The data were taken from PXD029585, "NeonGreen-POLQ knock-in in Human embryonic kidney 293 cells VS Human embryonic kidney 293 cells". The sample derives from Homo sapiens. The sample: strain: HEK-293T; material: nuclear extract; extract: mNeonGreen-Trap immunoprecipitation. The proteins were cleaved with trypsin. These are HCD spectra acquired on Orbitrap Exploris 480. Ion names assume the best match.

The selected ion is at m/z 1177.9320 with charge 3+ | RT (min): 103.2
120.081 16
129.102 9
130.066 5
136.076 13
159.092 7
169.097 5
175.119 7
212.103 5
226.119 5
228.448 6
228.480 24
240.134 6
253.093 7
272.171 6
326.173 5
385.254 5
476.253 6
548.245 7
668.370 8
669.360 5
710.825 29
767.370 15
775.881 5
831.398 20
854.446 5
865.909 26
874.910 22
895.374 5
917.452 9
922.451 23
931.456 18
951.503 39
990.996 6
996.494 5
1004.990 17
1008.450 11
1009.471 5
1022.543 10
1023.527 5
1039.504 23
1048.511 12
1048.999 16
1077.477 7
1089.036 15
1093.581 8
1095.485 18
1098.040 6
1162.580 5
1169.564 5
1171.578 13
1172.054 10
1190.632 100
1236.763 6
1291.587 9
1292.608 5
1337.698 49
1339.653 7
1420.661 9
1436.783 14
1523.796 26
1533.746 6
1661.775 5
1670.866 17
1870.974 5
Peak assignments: 1190.632 (y11) | 1337.698 (y12) | 951.503 (y8) | 710.825 (b13^2+) | 865.909 (b16-H2O^2+) | 1523.796 (y14) | 1039.504 (b19-H2O^2+) | 922.451 (b17-H2O^2+) | 874.910 (b16^2+) | 831.398 (b15^2+) | 1095.485 (b10) | 931.456 (b17^2+) | 1004.990 (b18^2+) | 1670.866 (y15) | 120.081 (immonium F) | 1089.036 (b20-H2O^2+) | 767.370 (b14^2+) | 1436.783 (y13) | 1171.578 (b21^2+) | 1048.511 (b19^2+) | 1008.450 (b9) | 1022.543 (y9) | 1420.661 (b13) | 1291.587 (b12) | 1093.581 (y10) | 668.370 (y6) | 1339.653 (b25^2+) | 1077.477 (b10-H2O) | 159.092 (immonium W) | 253.093 (b2) | 175.119 (y1) | 548.245 (b10^2+) | 272.171 (y2) | 1533.746 (b14) | 476.253 (y8^2+) | 1098.040 (b20^2+) | 240.134 (internal PAA) | 385.254 (y3) | 1162.580 (b21-H2O^2+) | 1870.974 (y17) | 854.446 (y7) | 326.173 (y6-NH3^2+) | 895.374 (b8) | 669.360 (y12^2+) | 1661.775 (b15) | 169.097 (internal PA)
Sequence: HDQDRDGALSPVELQSLFSVFPAAPWGPELPR
Assignment confidence: 0.99
Modified residues: none
Formula: C160H239N43O48
Mass error: +4.5 ppm
Backbone bonds with an ion: 22 of 31
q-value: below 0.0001
Species: Homo sapiens